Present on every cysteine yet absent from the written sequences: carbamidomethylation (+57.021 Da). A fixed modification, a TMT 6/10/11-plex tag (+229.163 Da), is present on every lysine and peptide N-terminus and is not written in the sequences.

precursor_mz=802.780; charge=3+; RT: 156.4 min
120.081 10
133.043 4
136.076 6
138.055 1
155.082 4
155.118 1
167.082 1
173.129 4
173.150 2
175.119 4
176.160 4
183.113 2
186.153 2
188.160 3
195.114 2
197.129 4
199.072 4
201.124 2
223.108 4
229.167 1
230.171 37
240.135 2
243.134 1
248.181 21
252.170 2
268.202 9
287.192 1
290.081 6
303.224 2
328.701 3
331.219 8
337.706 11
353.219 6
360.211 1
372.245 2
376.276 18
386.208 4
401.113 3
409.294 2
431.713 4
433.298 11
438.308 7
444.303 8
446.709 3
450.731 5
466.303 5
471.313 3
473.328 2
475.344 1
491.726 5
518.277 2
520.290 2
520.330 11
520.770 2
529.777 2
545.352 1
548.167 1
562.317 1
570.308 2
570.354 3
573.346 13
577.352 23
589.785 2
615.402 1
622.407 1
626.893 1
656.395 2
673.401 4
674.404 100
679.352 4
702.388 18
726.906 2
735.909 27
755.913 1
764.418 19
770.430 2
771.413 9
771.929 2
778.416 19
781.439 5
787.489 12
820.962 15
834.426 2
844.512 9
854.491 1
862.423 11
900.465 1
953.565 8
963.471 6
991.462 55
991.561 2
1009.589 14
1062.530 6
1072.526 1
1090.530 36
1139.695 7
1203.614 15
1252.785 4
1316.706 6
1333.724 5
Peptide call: TIEECEVILM[Oxidation]VGLPGSGK
Certainty: 90%
PTMs: oxidation on M10 | Formula: C99[13C]8H182N22[15N]2O33S2 | Calculated mass: 2405.2952 Da | Share of listed intensity explained: 61% | Cleavages seen: 16 of 17 | Measured neutral mass: 2405.318 Da
Assignments:
Imm-C(cam)	133.043
int. PG	155.082
tag ion	230.171
int. IE	243.134
int. EC	290.081
a1	303.224
y5-H2O++	328.701
b1	331.219
y5++	337.706
y1	376.276
y2	433.298
b2	444.303
y3	520.330
a3	545.352
int. EECE	548.167
b3	573.346
y4	577.352
y5-H2O	656.395
y5	674.404
b4	702.388
prec-CH4SO+++	781.439
y6	787.489
a5	834.426
y7	844.512
b5	862.423
a6	963.471
b6	991.462
a7	1062.530
b7-H2O	1072.526
b7	1090.530
y10-CH4SO	1139.695
b8	1203.614
y11-CH4SO	1252.785
b9	1316.706

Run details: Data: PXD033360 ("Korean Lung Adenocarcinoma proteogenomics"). Sample: Homo sapiens. Sample conditions: material: lung tissue; clinical group: never-smoker lung adenocarcinoma without EGFR or ALK alteration; extract: tryptic peptides, high-pH reversed-phase fraction, global proteome; fraction: 24. Proteins were digested with trypsin. Tandem mass spectra were obtained on Q Exactive by means of HCD fragmentation.